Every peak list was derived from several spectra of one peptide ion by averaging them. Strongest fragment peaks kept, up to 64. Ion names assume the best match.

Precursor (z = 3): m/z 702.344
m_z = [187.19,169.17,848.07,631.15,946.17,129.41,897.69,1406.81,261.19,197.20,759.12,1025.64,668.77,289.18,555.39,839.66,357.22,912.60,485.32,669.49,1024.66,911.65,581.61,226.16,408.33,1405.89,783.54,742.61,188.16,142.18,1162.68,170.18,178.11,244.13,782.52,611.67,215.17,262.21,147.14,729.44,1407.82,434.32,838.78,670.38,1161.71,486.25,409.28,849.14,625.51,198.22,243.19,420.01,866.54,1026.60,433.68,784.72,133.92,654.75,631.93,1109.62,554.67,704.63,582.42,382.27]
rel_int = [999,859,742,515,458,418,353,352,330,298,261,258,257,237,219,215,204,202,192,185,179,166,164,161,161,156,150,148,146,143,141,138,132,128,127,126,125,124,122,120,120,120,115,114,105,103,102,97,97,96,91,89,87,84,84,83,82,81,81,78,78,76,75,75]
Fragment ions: 147.14 [y1 +K], 261.19 [y2 +N], 408.33 [y3 +F], 555.39 [y4 +F], 670.38 [y5 +N[Deamidated]], 783.54 [y6 +L], 912.60 [y7 +E], 1025.64 [y8 +L], 1162.68 [y9 +H], 1406.81 [y11 +PF], 848.07 [y13^2 +C[Carbamidomethyl]Q], 897.69 [y14^2 +V], 946.17 [y15^2 +P], 631.15 [y15^3], 215.17 [b2 +DV], 243.19 [y2-H2O], 382.27 [y9-H2O^3], 759.12 [y12-H2O^2], 197.20 [b2-H2O], 187.19 [a2], 784.72 [y6 13C], 1026.60 [y8 13C], 1407.82 [y11 13C]
Peptide matches:
- DVPVC[Carbamidomethyl]QPFHLELN[Deamidated]FFNK, low, 55%
- DVPVC[Carbamidomethyl]Q[Deamidated]PFHLELNFFNK, low, 40%

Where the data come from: Source species: Zea mays. Fragmentation was carried out by HCD. Fragment m/z values are accurate only to about 0.5.